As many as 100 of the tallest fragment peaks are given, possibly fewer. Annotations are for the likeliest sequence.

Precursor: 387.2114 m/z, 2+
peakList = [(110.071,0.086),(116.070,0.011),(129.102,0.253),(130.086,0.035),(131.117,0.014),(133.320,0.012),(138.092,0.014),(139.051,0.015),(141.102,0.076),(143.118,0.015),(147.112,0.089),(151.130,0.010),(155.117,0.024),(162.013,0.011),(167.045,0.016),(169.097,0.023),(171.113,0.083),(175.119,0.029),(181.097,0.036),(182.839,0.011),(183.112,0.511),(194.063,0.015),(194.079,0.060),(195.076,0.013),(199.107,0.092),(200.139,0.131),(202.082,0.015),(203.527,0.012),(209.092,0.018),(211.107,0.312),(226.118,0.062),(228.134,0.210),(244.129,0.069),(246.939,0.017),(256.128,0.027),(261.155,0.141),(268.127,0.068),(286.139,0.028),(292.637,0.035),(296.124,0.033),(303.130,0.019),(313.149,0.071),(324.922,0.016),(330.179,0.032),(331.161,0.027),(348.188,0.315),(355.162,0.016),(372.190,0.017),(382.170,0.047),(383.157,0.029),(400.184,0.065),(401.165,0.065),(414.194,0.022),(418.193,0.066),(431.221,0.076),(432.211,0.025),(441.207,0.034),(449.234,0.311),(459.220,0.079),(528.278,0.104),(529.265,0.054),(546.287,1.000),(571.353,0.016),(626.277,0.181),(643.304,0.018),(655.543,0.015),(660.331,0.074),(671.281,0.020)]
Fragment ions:
* 147.11 = y1
* 261.16 = y2
* 348.19 = y3
* 449.23 = y4
* 546.29 = y5
* 660.33 = y6
* 228.13 = b2
* 129.10 = y1-H2O
* 130.09 = y1-NH3
* 244.13 = y2-NH3
* 330.18 = y3-H2O
* 331.16 = y3-NH3
* 431.22 = y4-H2O
* 432.21 = y4-NH3
* 528.28 = y5-H2O
* 529.27 = y5-NH3
* 643.30 = y6-NH3
* 211.11 = b2-NH3
* 200.14 = a2
* 171.11 = int(PT-CO)
* 181.10 = int(PT-H2O)
* 199.11 = int(PT)
* 202.08 = int(SN)
* 268.13 = int(PTS-H2O)
* 286.14 = int(PTS)
* 303.13 = int(TSN)
* 313.15 = int(NPT)
* 400.18 = int(NPTS)
Sequence: LNPTSNK
Posterior probability: 99%
Modified residues: none
Calculated mass: 772.4079 Da
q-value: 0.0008
Precursor neutral mass: 772.408 Da

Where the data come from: Sample conditions: material: cells. Protease: trypsin. Measurements were performed with Orbitrap Fusion Lumos as the instrument.